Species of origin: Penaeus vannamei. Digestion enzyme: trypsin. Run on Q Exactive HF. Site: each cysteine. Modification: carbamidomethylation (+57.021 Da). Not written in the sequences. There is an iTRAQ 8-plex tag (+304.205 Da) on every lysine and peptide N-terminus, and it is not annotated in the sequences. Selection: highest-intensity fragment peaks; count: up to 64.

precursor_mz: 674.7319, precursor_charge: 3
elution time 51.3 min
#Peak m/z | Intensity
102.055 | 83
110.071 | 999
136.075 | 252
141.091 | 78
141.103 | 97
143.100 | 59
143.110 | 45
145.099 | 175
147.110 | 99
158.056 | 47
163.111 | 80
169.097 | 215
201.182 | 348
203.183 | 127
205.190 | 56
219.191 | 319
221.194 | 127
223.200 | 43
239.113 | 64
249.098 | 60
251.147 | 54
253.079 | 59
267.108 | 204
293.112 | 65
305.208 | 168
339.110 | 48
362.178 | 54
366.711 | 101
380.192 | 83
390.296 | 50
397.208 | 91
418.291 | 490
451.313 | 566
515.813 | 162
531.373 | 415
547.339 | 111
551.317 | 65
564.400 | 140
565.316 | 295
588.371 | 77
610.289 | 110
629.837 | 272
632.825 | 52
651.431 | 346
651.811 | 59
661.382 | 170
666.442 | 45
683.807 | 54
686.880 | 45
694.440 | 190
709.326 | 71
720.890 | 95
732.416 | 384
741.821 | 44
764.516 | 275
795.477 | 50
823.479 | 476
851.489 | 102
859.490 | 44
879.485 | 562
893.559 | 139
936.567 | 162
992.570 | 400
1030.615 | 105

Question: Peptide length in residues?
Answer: The peptide has 12 residues.

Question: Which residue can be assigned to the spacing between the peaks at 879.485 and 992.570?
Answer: The gap comes to 113.085. The residue that fits is leucine or isoleucine (L/I), residue mass 113.084.

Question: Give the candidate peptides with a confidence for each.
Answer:
1) LENAFIHEISIK (99%)

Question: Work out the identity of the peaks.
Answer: immonium E at 102.055, immonium H at 110.071, int(HE-CO) at 239.113, int(HE-H2O) at 249.098, int(IH) at 251.147, int(HE) at 267.108, int(IHE-H2O) at 362.178, int(IHE) at 380.192, a(1) at 390.296, b(1) at 418.291, y(1) at 451.313, y(6)^2 at 515.813, b(2) at 547.339, y(2) at 564.400, b(7)^2 at 565.316, b(8)^2 at 629.837, y(3) at 651.431, b(3) at 661.382, b(10)-H2O^2 at 720.890, b(4) at 732.416, y(4) at 764.516, a(5) at 851.489, b(5) at 879.485, y(5) at 893.559, b(6) at 992.570, y(6) at 1030.615

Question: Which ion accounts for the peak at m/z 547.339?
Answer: What appears at m/z 547.339 is b(2), namely the first 2 residues (LE), charge 1+.

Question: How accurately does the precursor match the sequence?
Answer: The error is -1.6 ppm, given a calculated m/z of 674.7330.

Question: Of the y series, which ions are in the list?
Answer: y1, y2, y3, y4, y5 and y6.

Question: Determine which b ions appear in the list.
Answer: b1, b2, b3, b4, b5, b6, b7 and b8.